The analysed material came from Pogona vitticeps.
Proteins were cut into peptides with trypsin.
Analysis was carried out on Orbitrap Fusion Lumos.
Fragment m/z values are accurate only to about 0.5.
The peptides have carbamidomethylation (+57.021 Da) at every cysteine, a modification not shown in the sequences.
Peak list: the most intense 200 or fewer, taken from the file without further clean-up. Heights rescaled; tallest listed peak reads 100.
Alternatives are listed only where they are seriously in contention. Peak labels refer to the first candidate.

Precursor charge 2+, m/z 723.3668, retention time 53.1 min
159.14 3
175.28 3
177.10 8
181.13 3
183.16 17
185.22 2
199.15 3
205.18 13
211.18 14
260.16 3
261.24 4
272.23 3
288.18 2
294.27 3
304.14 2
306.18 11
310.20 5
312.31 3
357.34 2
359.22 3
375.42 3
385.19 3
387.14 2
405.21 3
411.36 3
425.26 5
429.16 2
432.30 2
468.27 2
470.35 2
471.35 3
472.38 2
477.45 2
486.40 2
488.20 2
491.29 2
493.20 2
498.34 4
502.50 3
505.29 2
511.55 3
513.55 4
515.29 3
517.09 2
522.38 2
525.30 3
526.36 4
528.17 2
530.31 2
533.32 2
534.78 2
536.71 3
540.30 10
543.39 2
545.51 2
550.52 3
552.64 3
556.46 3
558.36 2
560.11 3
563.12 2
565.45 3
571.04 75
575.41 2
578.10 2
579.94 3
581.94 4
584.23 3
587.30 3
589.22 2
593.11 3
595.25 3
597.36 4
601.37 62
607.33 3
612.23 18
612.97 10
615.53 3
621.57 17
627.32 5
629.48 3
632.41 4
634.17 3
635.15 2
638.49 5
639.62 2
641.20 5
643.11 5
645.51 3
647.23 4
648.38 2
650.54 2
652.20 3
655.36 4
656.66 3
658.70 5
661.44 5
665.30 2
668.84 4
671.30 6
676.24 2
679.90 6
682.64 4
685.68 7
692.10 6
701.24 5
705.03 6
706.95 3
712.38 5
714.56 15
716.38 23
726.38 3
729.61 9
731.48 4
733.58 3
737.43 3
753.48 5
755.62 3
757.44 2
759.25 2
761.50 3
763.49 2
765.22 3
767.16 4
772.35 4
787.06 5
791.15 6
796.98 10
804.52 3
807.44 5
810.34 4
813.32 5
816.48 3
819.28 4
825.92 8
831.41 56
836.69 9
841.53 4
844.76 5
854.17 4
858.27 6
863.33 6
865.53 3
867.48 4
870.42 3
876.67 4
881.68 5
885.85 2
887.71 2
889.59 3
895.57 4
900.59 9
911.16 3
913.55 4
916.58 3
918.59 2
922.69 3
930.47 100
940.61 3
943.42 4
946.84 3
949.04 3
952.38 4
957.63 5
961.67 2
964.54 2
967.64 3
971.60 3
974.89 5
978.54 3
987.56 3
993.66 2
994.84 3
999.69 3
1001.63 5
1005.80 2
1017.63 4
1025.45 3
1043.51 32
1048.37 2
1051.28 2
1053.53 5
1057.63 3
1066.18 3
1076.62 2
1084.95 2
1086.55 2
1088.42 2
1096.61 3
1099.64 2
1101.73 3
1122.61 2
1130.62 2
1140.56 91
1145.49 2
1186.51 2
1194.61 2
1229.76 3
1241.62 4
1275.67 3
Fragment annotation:
| m/z | ion |
|---|---|
| 304.14 | y2 |
| 405.21 | y3 |
| 601.37 | y5 |
| 716.38 | y6 |
| 831.41 | y7 |
| 930.47 | y8 |
| 1043.51 | y9 |
| 1140.56 | y10 |
| 571.04 | y10(2+) |
| 1241.62 | y11 |
| 621.57 | y11(2+) |
| 205.18 | b2 |
| 306.18 | b3 |
| 1122.61 | y10-H2O |
| 288.18 | b3-H2O |
| 385.19 | b4-H2O |
| 597.36 | b6-H2O |
| 712.38 | b7-H2O |
| 177.10 | a2 |
| 714.56 | p-H2O(2+) |
Possible sequences:
#1 GFTPIVDDPVTER | 0.99
Modifications: none; Monoisotopic mass: 1444.7198 Da; Share of listed intensity explained: 44%; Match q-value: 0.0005; From protein: Nebulette isoform X1 (NEBL, A0A6J0UBW4); Protein positions: 810-822; Precursor neutral mass: 1444.719 Da; Stretches of unproven order: G1-F2, P9-V10, E12-R13